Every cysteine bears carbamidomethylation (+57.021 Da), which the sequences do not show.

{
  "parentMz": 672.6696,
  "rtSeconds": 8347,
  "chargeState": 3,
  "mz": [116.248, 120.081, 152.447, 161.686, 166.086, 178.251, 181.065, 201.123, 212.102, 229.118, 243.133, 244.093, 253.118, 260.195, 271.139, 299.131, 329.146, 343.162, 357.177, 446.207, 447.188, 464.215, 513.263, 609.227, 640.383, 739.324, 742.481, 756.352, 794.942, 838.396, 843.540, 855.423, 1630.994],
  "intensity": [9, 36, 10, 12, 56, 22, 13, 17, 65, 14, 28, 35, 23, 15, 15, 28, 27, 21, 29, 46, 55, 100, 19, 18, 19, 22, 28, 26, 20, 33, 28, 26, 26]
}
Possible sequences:
- GGVDLANEVLEVIDQPNSF | fairly high
Modified residues: none
Elemental formula: C88H138N22O32
Precursor mass error: +1.1 ppm
Backbone bonds with an ion: 7 of 18
From protein: Formate--tetrahydrofolate ligase (fhs, Q99TD2)
Protein's organism: Staphylococcus aureus
Precursor neutral mass: 2014.987 Da
Cleavage: one end was not made by the enzyme
Stretches of unproven order: G1-D4, L5-A6, N7-E8, L10-Q15, P16-N17
Fragment assignments: y1 (166.09) | y2 (253.12) | y4 (464.22) | b4 (329.15) | b6 (513.26) | b8 (756.35) | b9 (855.42) | y4-H2O (446.21) | y4-NH3 (447.19) | b8-NH3 (739.32) | b9-NH3 (838.40) | int(DL-CO) (201.12) | int(PN) (212.10) | int(DL) (229.12) | int(LE) (243.13) | int(NE) (244.09) | int(NEV) (343.16) | int(IDQ) (357.18) | Imm-F (120.08)

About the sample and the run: Species: Staphylococcus aureus. Protein digestion was performed with trypsin. Run on Orbitrap Fusion Lumos.